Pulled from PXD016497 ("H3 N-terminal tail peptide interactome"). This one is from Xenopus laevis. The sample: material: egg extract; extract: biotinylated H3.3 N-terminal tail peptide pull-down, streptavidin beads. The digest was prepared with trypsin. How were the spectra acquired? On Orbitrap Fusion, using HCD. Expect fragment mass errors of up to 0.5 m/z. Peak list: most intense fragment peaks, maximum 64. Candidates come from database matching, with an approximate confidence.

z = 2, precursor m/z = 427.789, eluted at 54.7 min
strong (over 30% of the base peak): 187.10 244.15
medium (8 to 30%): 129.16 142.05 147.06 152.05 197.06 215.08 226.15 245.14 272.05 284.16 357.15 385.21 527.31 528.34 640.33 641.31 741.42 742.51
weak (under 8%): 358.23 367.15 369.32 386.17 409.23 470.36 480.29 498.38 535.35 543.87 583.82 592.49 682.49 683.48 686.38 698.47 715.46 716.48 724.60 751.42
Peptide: LTLGIIPK
Assignment confidence: high, 99%
PTMs: none; Elemental formula: C41H75N9O10; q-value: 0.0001; Order taken from the database: none
Fragment ions:
| m/z | ion |
|---|---|
| 147.06 | y1 |
| 187.10 | a2 |
| 197.06 | b2-H2O |
| 215.08 | b2 |
| 226.15 | y2-H2O |
| 244.15 | y2 |
| 357.15 | y3 |
| 358.23 | y3 M+1 |
| 367.15 | b4-H2O |
| 385.21 | b4 |
| 386.17 | b4 M+1 |
| 480.29 | b5-H2O |
| 498.38 | b5 |
| 527.31 | y5 |
| 640.33 | y6 |
| 641.31 | y6 M+1 |
| 741.42 | y7 |